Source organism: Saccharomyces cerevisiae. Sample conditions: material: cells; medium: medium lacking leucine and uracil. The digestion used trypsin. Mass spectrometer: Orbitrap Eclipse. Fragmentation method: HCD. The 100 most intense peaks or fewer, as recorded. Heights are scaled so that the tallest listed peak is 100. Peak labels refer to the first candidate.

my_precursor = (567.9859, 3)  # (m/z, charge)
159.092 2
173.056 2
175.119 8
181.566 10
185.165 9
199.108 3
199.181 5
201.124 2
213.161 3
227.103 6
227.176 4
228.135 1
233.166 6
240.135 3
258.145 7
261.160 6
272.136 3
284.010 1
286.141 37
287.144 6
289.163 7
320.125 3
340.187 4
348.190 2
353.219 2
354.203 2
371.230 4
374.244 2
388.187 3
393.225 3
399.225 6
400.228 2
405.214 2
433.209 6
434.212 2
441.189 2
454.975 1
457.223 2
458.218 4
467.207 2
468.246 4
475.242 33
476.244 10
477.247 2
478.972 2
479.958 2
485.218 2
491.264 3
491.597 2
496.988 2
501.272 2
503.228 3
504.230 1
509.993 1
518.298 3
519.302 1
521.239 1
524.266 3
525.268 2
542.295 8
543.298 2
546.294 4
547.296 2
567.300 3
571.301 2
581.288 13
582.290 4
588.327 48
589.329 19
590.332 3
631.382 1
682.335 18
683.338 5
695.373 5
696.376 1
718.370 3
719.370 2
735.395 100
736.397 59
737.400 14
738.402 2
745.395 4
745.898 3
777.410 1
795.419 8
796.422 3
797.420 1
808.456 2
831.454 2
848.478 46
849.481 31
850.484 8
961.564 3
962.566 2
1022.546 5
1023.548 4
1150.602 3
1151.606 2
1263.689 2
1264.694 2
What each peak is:
| m/z | ion |
|---|---|
| 175.119 | y1 |
| 185.165 | a2 |
| 213.161 | b2 |
| 393.225 | y3 |
| 524.266 | y4 |
| 525.268 | y4 iso1 |
| 581.288 | y5 |
| 582.290 | y5 iso1 |
| 682.335 | y6 |
| 683.338 | y6 iso1 |
| 745.395 | y13²⁺ |
| 745.898 | y13²⁺ iso1 |
| 777.410 | y7-H2O |
| 795.419 | y7 |
| 796.422 | y7 iso1 |
| 797.420 | y7 iso2 |
| 1022.546 | y9 |
| 1023.548 | y9 iso1 |
| 1150.602 | y10 |
| 1151.606 | y10 iso1 |
| 1263.689 | y11 |
| 1264.694 | y11 iso1 |
Rank 1: VLPELQGK[Acetyl]LTGMAFR
Estimated probability: 99%
Alternatives: n/a
Modified residues: acetylation on K8
Chemical formula: C77H128N20O21S
Calculated mass: 1700.9284 Da
Error: +4.4 ppm
Explained intensity: 15%
Bonds covered: 10 of 14
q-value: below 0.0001
Precursor neutral mass: 1700.936 Da
Order taken from the database: V1-L2, P3-E4, G7-K8, A13-F14
Likely co-fragmented peptide: GDILFLWNR (2+, m/z 567.31): b2 173.056, b3 286.141, y2 289.163, b4 399.225, y3 475.242, b5 546.294, y4 588.327, y5 735.395, y6 848.478, y7 961.564